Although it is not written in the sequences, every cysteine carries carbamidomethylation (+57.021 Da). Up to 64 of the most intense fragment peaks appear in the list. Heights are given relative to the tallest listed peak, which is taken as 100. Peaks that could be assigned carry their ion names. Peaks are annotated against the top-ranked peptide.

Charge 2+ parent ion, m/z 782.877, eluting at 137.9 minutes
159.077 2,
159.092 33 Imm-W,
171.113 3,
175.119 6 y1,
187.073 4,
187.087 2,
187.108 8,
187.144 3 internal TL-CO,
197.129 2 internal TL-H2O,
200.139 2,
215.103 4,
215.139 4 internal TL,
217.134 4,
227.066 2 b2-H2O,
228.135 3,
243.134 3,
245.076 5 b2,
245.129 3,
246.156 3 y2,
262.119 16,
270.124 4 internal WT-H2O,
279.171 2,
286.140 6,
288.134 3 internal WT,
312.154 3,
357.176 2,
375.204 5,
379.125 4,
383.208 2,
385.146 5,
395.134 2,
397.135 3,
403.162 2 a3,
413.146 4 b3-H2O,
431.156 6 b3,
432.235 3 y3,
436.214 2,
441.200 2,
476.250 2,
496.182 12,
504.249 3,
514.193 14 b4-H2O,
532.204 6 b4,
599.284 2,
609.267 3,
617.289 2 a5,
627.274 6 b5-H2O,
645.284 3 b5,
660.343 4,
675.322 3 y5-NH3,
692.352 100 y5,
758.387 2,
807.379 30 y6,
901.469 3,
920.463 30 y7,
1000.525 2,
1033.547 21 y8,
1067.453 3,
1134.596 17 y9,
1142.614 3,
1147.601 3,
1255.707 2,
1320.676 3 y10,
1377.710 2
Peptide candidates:
1) EDWTLIDPYWAR (prob. 99%)
Mods: none; Formula: C74H101N17O21; Matched intensity: 69%; Protein match: Ribonucleoside-diphosphate reductase subunit alpha (nrdA, O66503); Location: 361-372; Precursor neutral mass: 1563.739 Da; Residues whose order the peaks leave open: E1-D2, P8-Y9

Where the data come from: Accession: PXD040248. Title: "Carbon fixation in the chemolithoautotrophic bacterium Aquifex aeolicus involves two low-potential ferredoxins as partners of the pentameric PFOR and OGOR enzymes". This one is from Aquifex aeolicus. Recorded for this sample: strain: VF5; material: cells; medium: SME mineral medium with thiosulfate under H2/CO2; time: late exponential phase; extract: total protein extract (5% SDS), S-Trap digestion. Proteolysis was carried out with trypsin. How were the spectra acquired? On Q Exactive, using HCD.